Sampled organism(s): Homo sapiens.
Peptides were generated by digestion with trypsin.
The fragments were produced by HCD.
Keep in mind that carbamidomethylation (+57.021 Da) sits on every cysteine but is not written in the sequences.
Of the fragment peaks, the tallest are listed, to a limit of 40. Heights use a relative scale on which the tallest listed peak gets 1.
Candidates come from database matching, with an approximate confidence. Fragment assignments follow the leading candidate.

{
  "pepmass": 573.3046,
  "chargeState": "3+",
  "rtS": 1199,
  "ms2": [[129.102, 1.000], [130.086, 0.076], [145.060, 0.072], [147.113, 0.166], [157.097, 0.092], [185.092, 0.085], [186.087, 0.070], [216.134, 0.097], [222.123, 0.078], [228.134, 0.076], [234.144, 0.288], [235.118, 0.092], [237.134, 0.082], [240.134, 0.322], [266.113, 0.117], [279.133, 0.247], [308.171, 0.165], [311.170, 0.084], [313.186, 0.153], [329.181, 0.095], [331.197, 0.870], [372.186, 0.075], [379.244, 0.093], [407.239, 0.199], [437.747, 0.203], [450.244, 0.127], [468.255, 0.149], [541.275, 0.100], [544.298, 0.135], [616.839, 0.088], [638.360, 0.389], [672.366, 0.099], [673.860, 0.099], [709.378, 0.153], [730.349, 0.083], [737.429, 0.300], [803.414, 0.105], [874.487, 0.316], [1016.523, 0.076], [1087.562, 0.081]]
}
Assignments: 147.113 y1 +K, 234.144 y2 +S, 331.197 y3 +P, 468.255 y4 +H, 638.360 y6 +GI, 737.429 y7 +V, 874.487 y8 +H, 437.747 y8^2+, 616.839 y12^2+, 673.860 y13^2+ +N, 709.378 y14^2+ +A, 372.186 b3 +(carb)-EKA, 129.102 y1-H2O, 130.086 y1-NH3, 216.134 y2-H2O, 313.186 y3-H2O, 157.097 y3-H2O^2+, 450.244 y4-H2O, 311.170 y6-NH3^2+, 145.060 a1, 185.092 internal PS, 186.087 internal AN, 235.118 internal HP, 237.134 internal VH, 308.171 internal GIH, 407.239 internal HVGI
Likeliest peptide: (carb)-EKANGTTVHVGIHPSK, 99%
Chemical formula: C73H120N24O24 | Calculated monoisotopic mass: 1716.8907 Da | Precursor error: +0.7 ppm | Explained intensity: 76% | Measured neutral mass: 1716.892 Da | Order not shown by the fragments: E1-K2, G5-V8, G11-I12